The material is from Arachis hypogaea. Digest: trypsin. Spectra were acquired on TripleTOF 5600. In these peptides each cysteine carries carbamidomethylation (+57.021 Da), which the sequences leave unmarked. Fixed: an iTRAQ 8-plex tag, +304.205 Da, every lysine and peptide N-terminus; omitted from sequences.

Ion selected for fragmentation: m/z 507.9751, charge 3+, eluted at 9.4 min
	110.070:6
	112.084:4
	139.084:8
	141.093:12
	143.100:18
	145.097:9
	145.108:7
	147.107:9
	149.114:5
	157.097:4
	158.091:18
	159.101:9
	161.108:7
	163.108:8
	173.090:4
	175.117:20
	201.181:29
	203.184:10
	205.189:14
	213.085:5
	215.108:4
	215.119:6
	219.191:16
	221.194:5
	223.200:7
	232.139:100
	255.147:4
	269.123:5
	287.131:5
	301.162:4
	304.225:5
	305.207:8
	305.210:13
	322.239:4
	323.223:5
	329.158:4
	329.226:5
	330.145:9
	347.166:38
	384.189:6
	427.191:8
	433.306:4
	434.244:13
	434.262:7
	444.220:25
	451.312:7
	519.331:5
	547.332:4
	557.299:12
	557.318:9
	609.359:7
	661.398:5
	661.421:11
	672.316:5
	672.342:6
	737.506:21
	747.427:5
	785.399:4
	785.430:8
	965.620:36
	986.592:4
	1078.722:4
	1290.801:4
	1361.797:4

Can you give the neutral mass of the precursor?
1520.903 Da, i.e. (m/z − 1.00728) × 3.

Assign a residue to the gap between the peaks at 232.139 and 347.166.
Spacing 115.027 -> asparagine (N) with deamidation, residue mass 115.027.

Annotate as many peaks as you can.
[(158.091, "y1-NH3"), (175.117, "y1"), (213.085, "internal-PN[Deamidated]"), (232.139, "y2"), (305.210, "whole tag"), (329.158, "y3-H2O"), (330.145, "y3-NH3"), (347.166, "y3"), (427.191, "y4-NH3"), (444.220, "y4"), (557.299, "y5"), (672.342, "y6"), (737.506, "b1"), (785.430, "y7"), (965.620, "b3"), (1078.722, "b4"), (1290.801, "b6")]

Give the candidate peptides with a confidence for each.
* KIDIPN[Deamidated]GR, probability 0.99

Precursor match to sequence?
The error is -6.6 ppm, given a calculated m/z of 507.9785.

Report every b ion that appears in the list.
b1, b3, b4 and b6.

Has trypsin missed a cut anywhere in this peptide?
The peptide has 1, after K1.

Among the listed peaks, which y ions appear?
y1, y2, y3, y4, y5, y6 and y7.